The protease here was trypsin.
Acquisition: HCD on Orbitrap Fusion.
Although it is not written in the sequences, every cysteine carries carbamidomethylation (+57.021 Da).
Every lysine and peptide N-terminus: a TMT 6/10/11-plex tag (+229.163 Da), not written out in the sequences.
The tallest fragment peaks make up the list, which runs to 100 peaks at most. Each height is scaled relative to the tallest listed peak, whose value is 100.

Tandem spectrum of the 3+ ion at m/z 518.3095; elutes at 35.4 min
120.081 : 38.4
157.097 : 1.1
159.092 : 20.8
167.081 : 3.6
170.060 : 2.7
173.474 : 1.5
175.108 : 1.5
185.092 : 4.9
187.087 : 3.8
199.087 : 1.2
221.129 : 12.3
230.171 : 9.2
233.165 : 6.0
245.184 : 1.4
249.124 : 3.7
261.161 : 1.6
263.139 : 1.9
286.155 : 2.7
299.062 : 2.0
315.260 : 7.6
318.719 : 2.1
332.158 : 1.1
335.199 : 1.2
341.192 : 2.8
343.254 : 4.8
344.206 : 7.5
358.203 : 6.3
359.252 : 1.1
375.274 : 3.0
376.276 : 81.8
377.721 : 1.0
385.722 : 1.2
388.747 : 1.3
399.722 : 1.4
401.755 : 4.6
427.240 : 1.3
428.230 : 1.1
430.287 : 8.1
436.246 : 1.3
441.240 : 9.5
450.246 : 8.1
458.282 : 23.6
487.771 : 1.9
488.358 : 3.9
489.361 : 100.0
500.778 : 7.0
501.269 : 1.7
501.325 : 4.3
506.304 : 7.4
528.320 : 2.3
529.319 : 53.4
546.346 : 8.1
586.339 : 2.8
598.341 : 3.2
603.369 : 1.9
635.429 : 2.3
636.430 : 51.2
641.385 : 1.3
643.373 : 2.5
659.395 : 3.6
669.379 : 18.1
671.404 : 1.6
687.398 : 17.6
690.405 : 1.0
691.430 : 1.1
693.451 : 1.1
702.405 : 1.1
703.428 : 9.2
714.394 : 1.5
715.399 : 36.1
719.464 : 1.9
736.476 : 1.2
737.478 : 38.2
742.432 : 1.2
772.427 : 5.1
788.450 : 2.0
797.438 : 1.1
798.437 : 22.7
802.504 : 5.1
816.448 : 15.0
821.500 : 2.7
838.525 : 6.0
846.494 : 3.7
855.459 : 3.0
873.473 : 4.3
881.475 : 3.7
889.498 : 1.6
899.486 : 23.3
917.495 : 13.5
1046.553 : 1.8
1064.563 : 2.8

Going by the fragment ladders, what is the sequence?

A neutral mass of 1551.907 Da follows from the precursor at m/z 518.3095 with charge 3+.

With water plus a proton (19.018) as the starting point, the y ladder from the C-terminus reads:
y1 376.276: +357.258 = K(+229.16)
y2 489.361: +113.085 = L/I
y3 636.430: +147.069 = F
y4 737.478: +101.048 = T
y5 838.525: +101.047 = T
MH+ minus the last y ion: 714.39 = residues not identified by this step

b series (read from the N-terminus; start 1.007, a proton):
b1 343.254: +342.247 = L/I with the terminal +229.16
b2 458.282: +115.028 = D
b3 529.319: +71.037 = A
b4 715.399: +186.080 = W
b5 816.448: +101.049 = T
b6 917.495: +101.047 = T
b7 1064.563: +147.068 = F
Step from the last b ion to MH+ less water: 470.34 = a gap (could be K(+229.16) + L/I, in either order)

IDAWTTFLK is the matched peptide, and its calculated mass is 1551.907 Da. Note that the steps do not separate L from I.

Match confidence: secure
Peak identities:
m/z 120.08: imm. F
m/z 159.09: imm. W
m/z 221.13: internal TF-CO
m/z 230.17: tag ion
m/z 233.17: internal FL-CO
m/z 245.18: y_2++
m/z 249.12: internal TF
m/z 261.16: internal FL
m/z 315.26: a_1+
m/z 318.72: y_3++
m/z 343.25: b_1+
m/z 359.25: y_1-NH3+
m/z 376.28: y_1+
m/z 430.29: a_2+
m/z 458.28: b_2+
m/z 489.36: y_2+
m/z 501.33: a_3+
m/z 529.32: b_3+
m/z 636.43: y_3+
m/z 715.40: b_4+
m/z 719.46: y_4-H2O+
m/z 737.48: y_4+
m/z 788.45: a_5+
m/z 798.44: b_5-H2O+
m/z 816.45: b_5+
m/z 821.50: y_5-NH3+
m/z 838.53: y_5+
m/z 889.50: a_6+
m/z 899.49: b_6-H2O+
m/z 917.50: b_6+
m/z 1046.55: b_7-H2O+
m/z 1064.56: b_7+